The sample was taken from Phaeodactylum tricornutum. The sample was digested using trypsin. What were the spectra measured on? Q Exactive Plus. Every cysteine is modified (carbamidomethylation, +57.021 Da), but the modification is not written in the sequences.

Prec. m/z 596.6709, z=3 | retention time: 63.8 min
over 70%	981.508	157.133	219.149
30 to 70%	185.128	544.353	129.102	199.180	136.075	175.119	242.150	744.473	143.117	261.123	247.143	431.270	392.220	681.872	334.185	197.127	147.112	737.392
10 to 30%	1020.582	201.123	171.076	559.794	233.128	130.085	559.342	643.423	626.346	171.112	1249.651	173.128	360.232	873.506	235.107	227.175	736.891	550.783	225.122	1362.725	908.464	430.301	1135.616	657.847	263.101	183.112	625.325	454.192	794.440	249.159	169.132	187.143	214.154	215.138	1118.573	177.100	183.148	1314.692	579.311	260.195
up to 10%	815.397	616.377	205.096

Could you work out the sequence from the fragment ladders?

The 3+ precursor at m/z 596.6709 corresponds to a neutral mass of 1786.991 Da.

y series, C-terminal end first, starting from the mass of water plus a proton (19.018):
y1 147.112: +128.094 = K
y3 360.232: +213.120 = a gap consistent with G + R, or N + V
y4 431.270: +71.038 = A
y5 544.353: +113.083 = L/I
y6 643.423: +99.070 = V
y7 744.473: +101.050 = T
y8 873.506: +129.033 = E
y9 1020.582: +147.076 = F
y10 1135.616: +115.034 = D
y11 1249.651: +114.035 = N
y12 1362.725: +113.074 = L/I
Remainder from the last y ion to MH+: 425.27 = a gap of unknown composition

Sequence with mass gaps: {425.27}LNDFETVLA{213.120}K. Mass does not tell L from I, so L stands for either.

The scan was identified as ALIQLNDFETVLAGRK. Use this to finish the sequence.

- ALIQ: calculated 425.264, observed 425.27
- GR: calculated 213.123, observed 213.120
Whole peptide: calculated 1786.994 Da, measured 1786.991.

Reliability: very high, 99%
Peak assignments: {"y(1)-H2O": 129.102, "y(1)-NH3": 130.085, "y(1)": 147.112, "a(2)": 157.133, "b(2)": 185.128, "int(LAG)": 242.150, "y(3)": 360.232, "y(4)": 431.270, "y(5)": 544.353, "y(10)-NH3++": 559.794, "y(11)++": 625.325, "y(6)": 643.423, "y(12)++": 681.872, "y(13)-H2O++": 736.891, "y(13)-NH3++": 737.392, "y(7)": 744.473, "y(8)": 873.506, "y(9)": 1020.582, "y(10)-NH3": 1118.573, "y(10)": 1135.616, "y(11)": 1249.651, "y(12)": 1362.725}